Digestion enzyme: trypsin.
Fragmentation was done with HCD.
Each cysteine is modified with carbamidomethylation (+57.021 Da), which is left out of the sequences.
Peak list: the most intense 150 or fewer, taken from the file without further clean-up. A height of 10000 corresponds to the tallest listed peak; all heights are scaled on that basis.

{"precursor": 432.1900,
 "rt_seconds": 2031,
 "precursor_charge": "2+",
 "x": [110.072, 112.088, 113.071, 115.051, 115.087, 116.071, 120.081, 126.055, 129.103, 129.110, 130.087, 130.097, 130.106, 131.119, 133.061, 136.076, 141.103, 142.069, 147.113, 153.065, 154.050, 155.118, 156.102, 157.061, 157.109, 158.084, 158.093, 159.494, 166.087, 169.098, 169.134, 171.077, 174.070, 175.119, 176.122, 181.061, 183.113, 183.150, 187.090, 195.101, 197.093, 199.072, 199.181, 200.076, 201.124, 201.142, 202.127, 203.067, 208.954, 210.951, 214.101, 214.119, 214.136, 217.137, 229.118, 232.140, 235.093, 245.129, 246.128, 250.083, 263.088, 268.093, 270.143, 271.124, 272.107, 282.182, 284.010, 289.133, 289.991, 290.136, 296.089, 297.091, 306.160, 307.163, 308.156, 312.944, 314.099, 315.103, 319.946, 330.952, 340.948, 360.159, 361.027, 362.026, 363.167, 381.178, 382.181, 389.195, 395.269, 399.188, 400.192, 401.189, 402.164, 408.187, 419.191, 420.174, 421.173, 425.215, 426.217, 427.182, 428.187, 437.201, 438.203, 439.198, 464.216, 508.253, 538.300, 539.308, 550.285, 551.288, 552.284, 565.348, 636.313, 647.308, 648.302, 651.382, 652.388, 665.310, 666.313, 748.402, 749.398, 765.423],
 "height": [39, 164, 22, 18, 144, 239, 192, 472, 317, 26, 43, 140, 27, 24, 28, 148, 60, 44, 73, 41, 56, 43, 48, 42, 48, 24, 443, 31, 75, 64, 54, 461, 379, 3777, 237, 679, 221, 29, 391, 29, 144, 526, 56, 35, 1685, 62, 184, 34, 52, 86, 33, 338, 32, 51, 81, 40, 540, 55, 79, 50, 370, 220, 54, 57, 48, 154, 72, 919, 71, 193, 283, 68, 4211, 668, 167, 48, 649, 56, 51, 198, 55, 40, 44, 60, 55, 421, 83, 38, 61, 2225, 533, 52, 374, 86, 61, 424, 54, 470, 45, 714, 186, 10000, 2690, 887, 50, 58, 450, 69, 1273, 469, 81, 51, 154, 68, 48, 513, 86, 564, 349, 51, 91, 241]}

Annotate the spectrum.
y1 175.119; y2 306.160; y3 437.201; y4 550.285; y5 665.310; b2 199.072; b3 314.099; b4 427.182; y1-H2O 157.109; y1-NH3 158.093; y2-NH3 289.133; y3-H2O 419.191; y3-NH3 420.174; b2-H2O 181.061; b3-H2O 296.089; a2 171.077; a4 399.188; internal DI-CO 201.124; internal SD 203.067; internal DI 229.118; internal MM-CO 235.093; internal MM 263.088; internal DIM 360.159; imm. R-NH3 112.088; y1 isotope 176.122; b2 isotope 200.076; internal DI-CO isotope 202.127; y2-NH3 isotope 290.136; b3-H2O isotope 297.091; y2 isotope 307.163; b3 isotope 315.103; a4 isotope 400.192; b4 isotope 428.187; y3 isotope 438.203; y4 isotope 551.288; y5 isotope 666.313

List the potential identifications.
(pyro)-QSDIMMR
Chance of being right: 99%
Alternative assignments: none close

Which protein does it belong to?
Pleckstrin homology domain-containing family A member 1 (PLEKHA1, Q9HB21), residues 248 to 254.

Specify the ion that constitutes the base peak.
The signal at m/z 437.201 is annotated y3: the last 3 residues (MMR), charge 1+.